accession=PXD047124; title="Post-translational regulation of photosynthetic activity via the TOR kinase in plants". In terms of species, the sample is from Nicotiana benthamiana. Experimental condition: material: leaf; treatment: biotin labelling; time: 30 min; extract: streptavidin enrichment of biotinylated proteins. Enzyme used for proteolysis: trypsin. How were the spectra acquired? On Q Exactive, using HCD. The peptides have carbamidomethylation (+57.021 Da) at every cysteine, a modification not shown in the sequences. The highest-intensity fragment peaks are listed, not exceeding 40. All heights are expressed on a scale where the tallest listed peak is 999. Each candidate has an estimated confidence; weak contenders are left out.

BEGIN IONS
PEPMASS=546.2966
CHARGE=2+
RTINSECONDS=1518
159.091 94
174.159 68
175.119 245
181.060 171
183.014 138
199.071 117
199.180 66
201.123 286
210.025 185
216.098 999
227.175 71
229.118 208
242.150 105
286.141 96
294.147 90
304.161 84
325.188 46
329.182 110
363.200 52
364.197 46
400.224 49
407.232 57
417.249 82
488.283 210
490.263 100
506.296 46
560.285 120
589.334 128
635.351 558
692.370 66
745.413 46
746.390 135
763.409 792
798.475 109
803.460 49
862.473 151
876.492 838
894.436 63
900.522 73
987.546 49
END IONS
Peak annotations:
175.119	y1
199.071	b2-NH3
216.098	b2
242.150	int QI
304.161	y2
329.182	b3
417.249	y3
488.283	y4
635.351	y5
746.390	y6-NH3
763.409	y6
876.492	y7
Plausible peptides:
  SQIQFALER: confident, 99%
Modifications: none; Molecular formula: C48H78N14O15; Monoisotopic mass: 1090.5771 Da; Matched intensity: 61%; Bond coverage: 7 of 8